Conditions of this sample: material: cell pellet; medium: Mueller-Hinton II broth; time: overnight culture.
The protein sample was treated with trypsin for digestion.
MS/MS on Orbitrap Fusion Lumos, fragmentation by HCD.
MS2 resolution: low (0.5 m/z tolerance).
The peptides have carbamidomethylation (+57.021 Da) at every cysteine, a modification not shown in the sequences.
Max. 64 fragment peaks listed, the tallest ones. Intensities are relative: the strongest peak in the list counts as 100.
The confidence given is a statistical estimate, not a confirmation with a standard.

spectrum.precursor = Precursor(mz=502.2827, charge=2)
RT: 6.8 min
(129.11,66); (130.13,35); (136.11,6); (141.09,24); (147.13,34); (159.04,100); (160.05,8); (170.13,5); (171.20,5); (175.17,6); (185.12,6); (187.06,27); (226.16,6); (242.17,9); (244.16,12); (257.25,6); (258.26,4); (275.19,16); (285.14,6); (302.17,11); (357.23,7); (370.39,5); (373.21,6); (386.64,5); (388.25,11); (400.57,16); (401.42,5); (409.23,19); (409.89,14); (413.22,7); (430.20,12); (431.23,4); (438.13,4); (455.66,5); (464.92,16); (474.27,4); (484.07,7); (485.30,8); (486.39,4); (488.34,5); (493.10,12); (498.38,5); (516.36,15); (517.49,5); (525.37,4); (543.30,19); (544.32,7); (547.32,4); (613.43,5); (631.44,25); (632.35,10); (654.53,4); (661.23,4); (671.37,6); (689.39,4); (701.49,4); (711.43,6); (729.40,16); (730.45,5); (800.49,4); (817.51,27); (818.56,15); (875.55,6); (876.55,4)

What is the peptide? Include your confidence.
GEWDKIKK
Estimated confidence: very high, 99%

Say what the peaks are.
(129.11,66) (y1-H2O); (130.13,35) (unassigned); (136.11,6) (unassigned); (141.09,24) (unassigned); (147.13,34) (y1); (159.04,100) (unassigned); (160.05,8) (unassigned); (170.13,5) (unassigned); (171.20,5) (unassigned); (175.17,6) (unassigned); (185.12,6) (unassigned); (187.06,27) (b2); (226.16,6) (unassigned); (242.17,9) (unassigned); (244.16,12) (unassigned); (257.25,6) (y2-H2O); (258.26,4) (unassigned); (275.19,16) (y2); (285.14,6) (unassigned); (302.17,11) (unassigned); (357.23,7) (unassigned); (370.39,5) (unassigned); (373.21,6) (b3); (386.64,5) (unassigned); (388.25,11) (y3); (400.57,16) (unassigned); (401.42,5) (unassigned); (409.23,19) (y6^2+); (409.89,14) (unassigned); (413.22,7) (unassigned); (430.20,12) (unassigned); (431.23,4) (unassigned); (438.13,4) (unassigned); (455.66,5) (unassigned); (464.92,16) (y7-H2O^2+); (474.27,4) (unassigned); (484.07,7) (unassigned); (485.30,8) (unassigned); (486.39,4) (unassigned); (488.34,5) (unassigned); (493.10,12) (p-H2O^2+); (498.38,5) (y4-H2O); (516.36,15) (y4); (517.49,5) (y4 isotope); (525.37,4) (unassigned); (543.30,19) (unassigned); (544.32,7) (unassigned); (547.32,4) (unassigned); (613.43,5) (y5-H2O); (631.44,25) (y5); (632.35,10) (y5 isotope); (654.53,4) (unassigned); (661.23,4) (unassigned); (671.37,6) (unassigned); (689.39,4) (unassigned); (701.49,4) (unassigned); (711.43,6) (b6-H2O); (729.40,16) (b6); (730.45,5) (b6 isotope); (800.49,4) (y6-NH3); (817.51,27) (y6); (818.56,15) (y6 isotope); (875.55,6) (unassigned); (876.55,4) (unassigned)

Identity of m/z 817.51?
m/z 817.51 is due to y6, that is, the last 6 residues (WDKIKK), charge 1+.

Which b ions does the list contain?
b2, b3 and b6.